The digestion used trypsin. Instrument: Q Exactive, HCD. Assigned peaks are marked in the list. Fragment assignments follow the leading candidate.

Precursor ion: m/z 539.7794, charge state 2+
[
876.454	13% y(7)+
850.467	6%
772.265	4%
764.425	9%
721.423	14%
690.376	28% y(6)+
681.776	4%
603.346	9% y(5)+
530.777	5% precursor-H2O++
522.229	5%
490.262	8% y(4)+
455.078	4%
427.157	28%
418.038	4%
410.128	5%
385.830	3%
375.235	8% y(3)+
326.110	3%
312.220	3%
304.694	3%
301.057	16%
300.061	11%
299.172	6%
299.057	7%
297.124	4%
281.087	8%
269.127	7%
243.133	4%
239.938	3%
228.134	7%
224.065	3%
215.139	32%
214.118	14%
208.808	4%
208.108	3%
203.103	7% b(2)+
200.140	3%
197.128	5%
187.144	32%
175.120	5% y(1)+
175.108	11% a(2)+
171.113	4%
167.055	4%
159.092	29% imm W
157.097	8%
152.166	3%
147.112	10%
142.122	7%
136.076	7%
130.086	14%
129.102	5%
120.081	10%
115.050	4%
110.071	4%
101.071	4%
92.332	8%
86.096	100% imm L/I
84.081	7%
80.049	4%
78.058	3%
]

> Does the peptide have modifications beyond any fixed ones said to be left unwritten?
Negative.

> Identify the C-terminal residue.
R (arginine).

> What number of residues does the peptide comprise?
9 residues long.

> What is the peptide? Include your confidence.
TTWSIDLSR (confidence 0.99)

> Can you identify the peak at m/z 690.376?
The peak at m/z 690.376 is y(6)+: the last 6 residues (SIDLSR), charge 1+.

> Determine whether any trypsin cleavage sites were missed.
No missed cleavages.

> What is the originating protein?
Polygalacturonase inhibitor 1 (PGIP1, Q9M5J9, Arabidopsis thaliana), residues 240 to 248; number of other genes with the same peptide: 4.

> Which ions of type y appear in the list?
y1, y3, y4, y5, y6 and y7.